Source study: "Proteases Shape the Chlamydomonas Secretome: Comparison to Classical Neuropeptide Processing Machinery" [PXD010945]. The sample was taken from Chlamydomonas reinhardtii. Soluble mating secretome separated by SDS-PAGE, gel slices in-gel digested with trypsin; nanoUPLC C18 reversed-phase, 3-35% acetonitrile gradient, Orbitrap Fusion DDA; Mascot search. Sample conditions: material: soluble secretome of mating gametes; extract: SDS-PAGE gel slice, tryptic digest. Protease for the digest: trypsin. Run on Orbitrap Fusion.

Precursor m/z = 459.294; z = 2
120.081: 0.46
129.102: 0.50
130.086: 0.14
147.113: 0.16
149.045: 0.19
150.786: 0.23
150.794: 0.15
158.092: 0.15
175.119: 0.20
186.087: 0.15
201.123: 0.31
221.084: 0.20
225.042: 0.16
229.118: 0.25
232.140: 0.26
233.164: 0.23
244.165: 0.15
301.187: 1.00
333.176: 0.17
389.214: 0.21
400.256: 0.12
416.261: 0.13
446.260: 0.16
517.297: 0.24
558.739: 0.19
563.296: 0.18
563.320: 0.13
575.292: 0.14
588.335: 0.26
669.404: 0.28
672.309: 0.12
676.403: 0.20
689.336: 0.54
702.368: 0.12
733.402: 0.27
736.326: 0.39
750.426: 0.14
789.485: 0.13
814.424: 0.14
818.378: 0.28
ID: KIIYVPGK
Reliability: confident, 99%
Formula: C45H76N10O10; Matched intensity: 25%; Bond coverage: 6 of 7; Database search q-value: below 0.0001; From protein: leucine--tRNA ligase (CHLRE_13g578451v5, A0A2K3D070); Protein's organism: Chlamydomonas reinhardtii; Precursor neutral mass: 916.573 Da
Peaks accounted for: 301.187 y3, 129.102 y1-H2O, 676.403 y6, 147.113 y1, 130.086 y1-NH3, 789.485 y7, 563.320 y5, 400.256 y4
Probable co-eluting peptide: VENWVDR [z=2] - 175.119 y1, 229.118 b2, 389.214 y3, 575.292 y4, 689.336 y5, 818.378 y6